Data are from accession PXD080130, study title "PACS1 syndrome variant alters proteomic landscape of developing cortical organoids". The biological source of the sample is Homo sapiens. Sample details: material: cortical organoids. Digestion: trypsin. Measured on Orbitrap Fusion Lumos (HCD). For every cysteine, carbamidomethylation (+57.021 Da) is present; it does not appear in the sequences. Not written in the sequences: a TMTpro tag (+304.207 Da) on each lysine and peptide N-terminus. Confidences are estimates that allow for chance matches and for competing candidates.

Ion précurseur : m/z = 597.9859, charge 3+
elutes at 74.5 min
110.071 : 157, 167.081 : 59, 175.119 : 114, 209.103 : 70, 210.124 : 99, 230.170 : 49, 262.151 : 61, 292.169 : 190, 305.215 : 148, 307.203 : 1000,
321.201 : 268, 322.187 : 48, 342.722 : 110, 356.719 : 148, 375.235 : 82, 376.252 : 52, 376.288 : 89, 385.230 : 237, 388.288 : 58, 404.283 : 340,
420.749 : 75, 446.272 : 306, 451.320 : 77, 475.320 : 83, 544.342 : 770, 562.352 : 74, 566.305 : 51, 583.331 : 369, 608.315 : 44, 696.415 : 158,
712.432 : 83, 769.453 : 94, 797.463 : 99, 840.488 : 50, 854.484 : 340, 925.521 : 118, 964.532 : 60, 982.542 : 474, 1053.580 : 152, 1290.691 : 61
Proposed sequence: VAS[Phospho]PAGAGTLHALSR
Conf.: confident, 99%
Modifications: phosphorylation on S3; Precursor error: -0.3 ppm; Explained intensity: 66%
Assignments:
| m/z | ion |
|---|---|
| 175.119 | y1 +R |
| 262.151 | y2 +S |
| 375.235 | y3 +L |
| 446.272 | y4 +A |
| 583.331 | y5 +H |
| 292.169 | y5^2 |
| 696.415 | y6 +L |
| 797.463 | y7 +T |
| 854.484 | y8 +G |
| 925.521 | y9 +A |
| 982.542 | y10 +G |
| 1053.580 | y11 +A |
| 404.283 | b1 +V |
| 475.320 | b2 +A |
| 566.305 | y5-17 |
| 964.532 | y10-18 |
| 1290.691 | y14-98 |
| 544.342 | b3-98 |
| 712.432 | b5-98 |
| 769.453 | b6-98 |
| 840.488 | b7-98 |
| 376.288 | a1 |
| 209.103 | HA internal |
| 322.187 | LHA internal |
| 110.071 | immonium H |
| 305.215 | whole tag |